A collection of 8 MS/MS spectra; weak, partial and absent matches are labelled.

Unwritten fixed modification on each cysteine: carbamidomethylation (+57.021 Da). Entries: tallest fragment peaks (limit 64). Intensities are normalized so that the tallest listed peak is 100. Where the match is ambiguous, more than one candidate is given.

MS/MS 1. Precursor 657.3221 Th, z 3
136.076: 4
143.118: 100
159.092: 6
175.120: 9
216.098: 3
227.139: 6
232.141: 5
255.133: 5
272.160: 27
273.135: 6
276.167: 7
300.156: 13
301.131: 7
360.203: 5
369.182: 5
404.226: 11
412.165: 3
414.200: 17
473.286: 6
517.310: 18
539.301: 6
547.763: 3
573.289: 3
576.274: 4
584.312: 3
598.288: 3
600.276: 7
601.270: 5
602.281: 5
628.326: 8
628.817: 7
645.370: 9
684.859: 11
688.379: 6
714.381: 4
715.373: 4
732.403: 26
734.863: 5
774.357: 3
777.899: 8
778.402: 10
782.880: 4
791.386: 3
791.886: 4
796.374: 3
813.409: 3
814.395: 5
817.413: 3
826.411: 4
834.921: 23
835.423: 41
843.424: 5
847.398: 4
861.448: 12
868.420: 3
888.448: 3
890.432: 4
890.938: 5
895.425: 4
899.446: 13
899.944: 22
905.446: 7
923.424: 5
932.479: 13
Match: unassigned

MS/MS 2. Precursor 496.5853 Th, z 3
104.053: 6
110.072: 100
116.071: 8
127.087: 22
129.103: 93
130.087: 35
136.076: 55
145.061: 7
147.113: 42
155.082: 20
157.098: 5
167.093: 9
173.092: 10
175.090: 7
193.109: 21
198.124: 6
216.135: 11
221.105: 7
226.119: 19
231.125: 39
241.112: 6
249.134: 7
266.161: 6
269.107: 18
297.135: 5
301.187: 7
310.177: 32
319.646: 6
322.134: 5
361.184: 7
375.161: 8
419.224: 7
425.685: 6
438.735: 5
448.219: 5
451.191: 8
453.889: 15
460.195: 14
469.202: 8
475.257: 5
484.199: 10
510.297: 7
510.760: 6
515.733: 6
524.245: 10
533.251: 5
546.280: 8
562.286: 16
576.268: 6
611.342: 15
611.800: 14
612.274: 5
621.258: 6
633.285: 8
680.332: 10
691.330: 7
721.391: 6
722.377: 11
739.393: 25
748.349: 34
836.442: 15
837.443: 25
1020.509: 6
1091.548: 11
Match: not identified

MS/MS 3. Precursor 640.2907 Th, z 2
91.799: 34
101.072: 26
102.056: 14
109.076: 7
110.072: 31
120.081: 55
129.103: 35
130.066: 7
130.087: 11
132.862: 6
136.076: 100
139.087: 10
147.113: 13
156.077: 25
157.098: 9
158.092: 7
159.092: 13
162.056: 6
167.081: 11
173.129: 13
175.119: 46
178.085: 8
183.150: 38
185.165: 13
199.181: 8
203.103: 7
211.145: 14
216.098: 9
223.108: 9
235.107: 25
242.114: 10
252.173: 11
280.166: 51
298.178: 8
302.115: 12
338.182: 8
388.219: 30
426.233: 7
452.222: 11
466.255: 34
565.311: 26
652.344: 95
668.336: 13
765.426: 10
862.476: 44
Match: YSS(ph)PISINYR 0.95
Precursor error: +1.8 ppm; Cleavages seen: 7 of 9
Interpreted peaks: 136.076 imm Y, 158.092 y1-NH3, 175.119 y1, 223.108 a2, 280.166 internal PIS-H2O, 298.178 internal PIS, 338.182 y2, 452.222 y3, 466.255 y8-H3PO4++, 565.311 y4, 652.344 y5, 765.426 y6, 862.476 y7

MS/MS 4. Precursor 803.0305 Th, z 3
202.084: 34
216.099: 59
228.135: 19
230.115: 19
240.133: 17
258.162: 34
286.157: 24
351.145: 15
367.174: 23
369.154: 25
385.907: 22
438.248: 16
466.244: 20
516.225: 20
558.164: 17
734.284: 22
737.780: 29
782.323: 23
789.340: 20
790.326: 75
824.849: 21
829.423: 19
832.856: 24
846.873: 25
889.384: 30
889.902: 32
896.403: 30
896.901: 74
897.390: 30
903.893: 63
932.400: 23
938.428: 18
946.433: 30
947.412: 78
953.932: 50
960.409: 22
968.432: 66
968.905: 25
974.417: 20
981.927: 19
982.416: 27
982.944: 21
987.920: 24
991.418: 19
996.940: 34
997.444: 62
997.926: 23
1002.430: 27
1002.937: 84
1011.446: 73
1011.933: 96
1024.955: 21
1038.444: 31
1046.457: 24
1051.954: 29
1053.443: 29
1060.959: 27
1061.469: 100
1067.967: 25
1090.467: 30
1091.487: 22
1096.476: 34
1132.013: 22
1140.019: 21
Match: unidentified

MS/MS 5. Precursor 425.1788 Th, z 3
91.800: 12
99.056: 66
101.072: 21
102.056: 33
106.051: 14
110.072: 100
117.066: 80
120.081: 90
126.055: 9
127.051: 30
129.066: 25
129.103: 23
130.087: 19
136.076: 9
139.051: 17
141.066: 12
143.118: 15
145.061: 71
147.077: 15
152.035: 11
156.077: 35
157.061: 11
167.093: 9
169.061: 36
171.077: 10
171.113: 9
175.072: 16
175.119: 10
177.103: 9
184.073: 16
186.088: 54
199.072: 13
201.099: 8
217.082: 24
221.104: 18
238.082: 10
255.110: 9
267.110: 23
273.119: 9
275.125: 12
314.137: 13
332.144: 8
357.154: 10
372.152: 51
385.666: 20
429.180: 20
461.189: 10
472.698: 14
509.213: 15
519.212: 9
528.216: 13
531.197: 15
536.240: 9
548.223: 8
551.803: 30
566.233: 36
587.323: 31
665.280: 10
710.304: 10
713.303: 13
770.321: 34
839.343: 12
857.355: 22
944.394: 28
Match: GQASAAAS(ph)SGSSGR 0.40 / GQASAAASS(ph)GSSGR 0.30 / GQASAAASSGS(ph)SGR 0.15 / GQAS(ph)AAASSGSSGR 0.10
The fragments leave the site open.
Interpreted peaks, assuming the first: 101.072 imm Q, 169.061 b2-NH3, 175.119 y1, 186.088 b2, 267.110 y6-NH3++, 509.213 y11++, 713.303 b9-H3PO4, 770.321 b10-H3PO4, 857.355 b11-H3PO4, 944.394 b12-H3PO4

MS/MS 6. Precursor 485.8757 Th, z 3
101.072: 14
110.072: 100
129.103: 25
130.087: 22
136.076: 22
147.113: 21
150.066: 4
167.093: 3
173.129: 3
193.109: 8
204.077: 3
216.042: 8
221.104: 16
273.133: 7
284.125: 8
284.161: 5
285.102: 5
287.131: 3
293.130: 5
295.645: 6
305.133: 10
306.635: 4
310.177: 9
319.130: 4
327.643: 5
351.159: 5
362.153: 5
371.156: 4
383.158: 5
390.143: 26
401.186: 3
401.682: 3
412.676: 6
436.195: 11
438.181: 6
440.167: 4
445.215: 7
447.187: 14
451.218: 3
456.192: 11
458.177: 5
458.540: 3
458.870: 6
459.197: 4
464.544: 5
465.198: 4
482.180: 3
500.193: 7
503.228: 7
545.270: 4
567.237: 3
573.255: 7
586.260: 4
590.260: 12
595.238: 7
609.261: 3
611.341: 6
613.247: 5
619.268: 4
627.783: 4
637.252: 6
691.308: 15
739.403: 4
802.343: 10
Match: HM(ox)ASGHQTSLY(ph)K 0.99
Precursor error: +2.7 ppm; Cleavages seen: 8 of 11
Interpreted peaks: 101.072 imm Q, 110.072 imm H, 129.103 y1-H2O, 130.087 y1-NH3, 136.076 imm Y, 147.113 y1, 216.042 imm Y(ph), 221.104 b2-CH4SO, 285.102 b2, 319.130 b6++, 383.158 b7++, 390.143 y2, 436.195 b5-CH4SO, 464.544 prec-CH4SO+++, 482.180 b5-H2O, 500.193 b5, 503.228 y3, 573.255 b6-CH4SO, 586.260 y10++, 590.260 y4, 609.261 a6, 637.252 b6, 691.308 y5, 802.343 y6-NH3

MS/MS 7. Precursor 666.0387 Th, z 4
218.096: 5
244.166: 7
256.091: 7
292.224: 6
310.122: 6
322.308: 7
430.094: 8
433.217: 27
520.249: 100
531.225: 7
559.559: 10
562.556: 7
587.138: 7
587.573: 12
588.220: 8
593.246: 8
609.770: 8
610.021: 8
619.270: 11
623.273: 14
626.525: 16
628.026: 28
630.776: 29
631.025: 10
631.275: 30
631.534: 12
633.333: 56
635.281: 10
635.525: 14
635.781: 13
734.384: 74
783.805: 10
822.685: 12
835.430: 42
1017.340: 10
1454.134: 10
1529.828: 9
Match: no confident match

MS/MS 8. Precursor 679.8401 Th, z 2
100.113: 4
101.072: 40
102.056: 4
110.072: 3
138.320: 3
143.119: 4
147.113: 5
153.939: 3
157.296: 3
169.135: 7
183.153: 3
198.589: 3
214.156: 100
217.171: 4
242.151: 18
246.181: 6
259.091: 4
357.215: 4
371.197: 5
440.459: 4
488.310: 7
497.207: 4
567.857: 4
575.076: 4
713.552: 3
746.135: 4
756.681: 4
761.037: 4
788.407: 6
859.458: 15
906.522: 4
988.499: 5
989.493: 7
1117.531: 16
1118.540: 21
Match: unassigned

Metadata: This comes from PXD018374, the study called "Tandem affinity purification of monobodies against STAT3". Material from Homo sapiens was analysed. Which instrument? Q Exactive.